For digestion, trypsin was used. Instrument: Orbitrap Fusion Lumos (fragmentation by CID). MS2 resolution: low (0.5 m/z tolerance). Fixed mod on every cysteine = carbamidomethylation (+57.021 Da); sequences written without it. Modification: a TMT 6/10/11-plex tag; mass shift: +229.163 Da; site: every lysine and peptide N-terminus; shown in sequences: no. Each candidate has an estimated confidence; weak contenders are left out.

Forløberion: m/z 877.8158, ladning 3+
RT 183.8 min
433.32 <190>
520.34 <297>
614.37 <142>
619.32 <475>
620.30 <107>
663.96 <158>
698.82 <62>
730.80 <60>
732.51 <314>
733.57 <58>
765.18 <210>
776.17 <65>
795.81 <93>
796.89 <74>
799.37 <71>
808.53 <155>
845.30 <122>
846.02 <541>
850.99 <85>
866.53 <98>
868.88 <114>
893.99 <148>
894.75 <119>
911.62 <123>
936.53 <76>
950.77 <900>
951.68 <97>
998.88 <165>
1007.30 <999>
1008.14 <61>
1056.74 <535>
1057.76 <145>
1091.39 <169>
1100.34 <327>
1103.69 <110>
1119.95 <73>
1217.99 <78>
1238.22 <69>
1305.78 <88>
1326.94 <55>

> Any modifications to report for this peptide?
No, there is none to report.

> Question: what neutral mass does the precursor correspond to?
In daltons, 2630.426, from (m/z − 1.00728) × 3.

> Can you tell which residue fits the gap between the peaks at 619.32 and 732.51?
Here the gap is 113.19, a match for leucine or isoleucine (L/I) with its residue mass of 113.08.

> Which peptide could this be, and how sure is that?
{"LLEASHAFEVSDSGNLIVSGK": "99%"}

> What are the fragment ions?
433.32 y2
520.34 y3
614.37 b9++
619.32 y4
620.30 y4 iso1
663.96 b10++
732.51 y5
733.57 y5 iso1
765.18 b12++
799.37 b13-H2O++
808.53 b13++
893.99 b15++
950.77 b16++
1007.30 b17++
1056.74 b18++
1091.39 b19-H2O++
1100.34 b19++
1103.69 y9
1305.78 y11
1326.94 b10